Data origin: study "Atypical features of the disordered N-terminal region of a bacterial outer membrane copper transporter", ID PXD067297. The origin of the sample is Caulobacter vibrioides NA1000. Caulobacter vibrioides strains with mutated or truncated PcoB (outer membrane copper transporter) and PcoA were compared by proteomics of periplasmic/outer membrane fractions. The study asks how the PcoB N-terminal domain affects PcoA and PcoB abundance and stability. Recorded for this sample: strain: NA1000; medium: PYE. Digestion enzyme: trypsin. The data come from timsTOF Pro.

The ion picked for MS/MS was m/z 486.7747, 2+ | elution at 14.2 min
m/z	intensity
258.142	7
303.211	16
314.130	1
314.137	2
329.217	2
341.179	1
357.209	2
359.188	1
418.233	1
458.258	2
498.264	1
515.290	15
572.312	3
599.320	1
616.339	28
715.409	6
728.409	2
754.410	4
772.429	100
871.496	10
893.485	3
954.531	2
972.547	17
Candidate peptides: {"TVGVTPDKR": 0.99}
Calculated mass: 971.5400 Da; Backbone bonds with an ion: 7 of 8; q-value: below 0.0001; Observed mass: 971.535 Da; Peptide ends: one end was not made by the enzyme
Matched peaks:
258.142	7	b3
303.211	16	y2
314.130	1	unassigned
314.137	2	unassigned
329.217	2	a4
341.179	1	int. PDK
357.209	2	b4
359.188	1	unassigned
418.233	1	y3
458.258	2	b5
498.264	1	y4-17
515.290	15	y4
572.312	3	unassigned
599.320	1	y5-17
616.339	28	y5
715.409	6	y6
728.409	2	unassigned
754.410	4	y7-18
772.429	100	y7
871.496	10	y8
893.485	3	unassigned
954.531	2	unassigned
972.547	17	p